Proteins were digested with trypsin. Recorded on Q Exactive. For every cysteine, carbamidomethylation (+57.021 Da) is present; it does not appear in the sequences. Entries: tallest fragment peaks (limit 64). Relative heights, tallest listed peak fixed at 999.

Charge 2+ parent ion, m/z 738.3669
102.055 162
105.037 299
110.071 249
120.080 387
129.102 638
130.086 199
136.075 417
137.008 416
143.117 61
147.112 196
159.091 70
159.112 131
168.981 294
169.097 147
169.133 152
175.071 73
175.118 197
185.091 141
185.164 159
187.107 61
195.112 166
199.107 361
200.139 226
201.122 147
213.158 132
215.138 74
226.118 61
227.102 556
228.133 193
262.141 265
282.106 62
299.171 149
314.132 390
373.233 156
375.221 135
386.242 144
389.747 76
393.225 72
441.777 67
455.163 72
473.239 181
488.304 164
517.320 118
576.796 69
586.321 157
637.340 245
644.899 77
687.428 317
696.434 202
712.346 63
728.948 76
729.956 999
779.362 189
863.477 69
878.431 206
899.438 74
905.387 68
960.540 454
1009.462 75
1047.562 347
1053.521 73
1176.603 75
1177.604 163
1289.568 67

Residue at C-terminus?
K, lysine.

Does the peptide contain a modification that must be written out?
No.

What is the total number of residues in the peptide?
13 residues long.

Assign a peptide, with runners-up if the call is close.
1. DSPESPFEVIIDK [high]

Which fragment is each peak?
mz,ion
147.11,y1
262.14,y2
375.22,y3
488.30,y4
863.48,y7
960.54,y8
1047.56,y9
1176.60,y10
637.34,y11++
129.10,y1-H2O
130.09,y1-NH3
282.11,b3-H2O
175.07,a2
314.13,int(SPE)
473.24,int(PFEV)
586.32,int(PFEVI)
102.06,imm(E)
120.08,imm(F)

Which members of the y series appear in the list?
y1, y2, y3, y4, y7, y8, y9, y10 and y11.

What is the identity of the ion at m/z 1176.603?
m/z 1176.603, ion y10, the last 10 residues (ESPFEVIIDK), charge 1+.

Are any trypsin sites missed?
No, none.